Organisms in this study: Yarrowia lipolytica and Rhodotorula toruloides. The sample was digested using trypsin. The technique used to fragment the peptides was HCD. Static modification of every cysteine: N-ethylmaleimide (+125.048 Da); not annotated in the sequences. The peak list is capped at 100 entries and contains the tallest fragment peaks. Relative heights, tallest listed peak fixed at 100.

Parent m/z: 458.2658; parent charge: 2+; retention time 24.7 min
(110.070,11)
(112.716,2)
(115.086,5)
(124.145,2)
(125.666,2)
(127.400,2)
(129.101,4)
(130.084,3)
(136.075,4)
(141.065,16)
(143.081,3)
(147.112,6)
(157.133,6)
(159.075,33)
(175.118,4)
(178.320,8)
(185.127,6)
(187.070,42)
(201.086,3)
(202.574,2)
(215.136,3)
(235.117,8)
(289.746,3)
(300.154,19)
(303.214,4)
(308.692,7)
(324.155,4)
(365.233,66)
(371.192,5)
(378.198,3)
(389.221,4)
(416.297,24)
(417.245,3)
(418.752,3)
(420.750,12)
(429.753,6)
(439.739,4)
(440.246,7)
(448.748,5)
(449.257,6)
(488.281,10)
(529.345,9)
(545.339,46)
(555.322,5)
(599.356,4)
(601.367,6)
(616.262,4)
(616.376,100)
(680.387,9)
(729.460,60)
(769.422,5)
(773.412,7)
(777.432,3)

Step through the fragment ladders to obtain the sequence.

The precursor has m/z 458.2658 and charge 2+, which gives a neutral mass of 914.517 Da.

Series: y; read from: C-terminus; start: water plus a proton (19.018):
y1 147.112: +128.094 = K
y2 303.214: +156.102 = R
y3 416.297: +113.083 = L/I
y4 545.339: +129.042 = E
y5 616.376: +71.037 = A
y6 729.460: +113.084 = L/I
From the last y ion to the intact peptide (MH+): 186.06 = maybe W, or A + D, or E + G; order not shown

b-ion series, N-terminus onward, starting at 1.007 (a proton):
b? 187.070: +186.063 = maybe W, or A + D, or E + G; order not shown
b? 300.154: +113.084 = L/I
b? 371.192: +71.038 = A
b? 769.422: +398.230 = an open gap
Gap between the last b ion and the whole peptide (MH+, less water): 128.09 = K

What the steps support is <186.063>LAELRK; they leave the rest open. L = Leu or Ile.

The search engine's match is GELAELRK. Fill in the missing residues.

- GE: calculated 186.064, observed 186.063
Its calculated mass is 914.519 Da, and the precursor gives 914.517.

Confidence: 99%
Assigned peaks: y1-H2O 129.101 | y1-NH3 130.084 | y1 147.112 | int LA-CO 157.133 | a2 159.075 | int LA 185.127 | b2 187.070 | int AE 201.086 | b3 300.154 | y2 303.214 | y5²⁺ 308.692 | y6²⁺ 365.233 | b4 371.192 | y3 416.297 | y7-H2O²⁺ 420.750 | y7²⁺ 429.753 | precursor-H2O²⁺ 449.257 | y4 545.339 | y5-NH3 599.356 | y5 616.376 | y6 729.460 | b7 769.422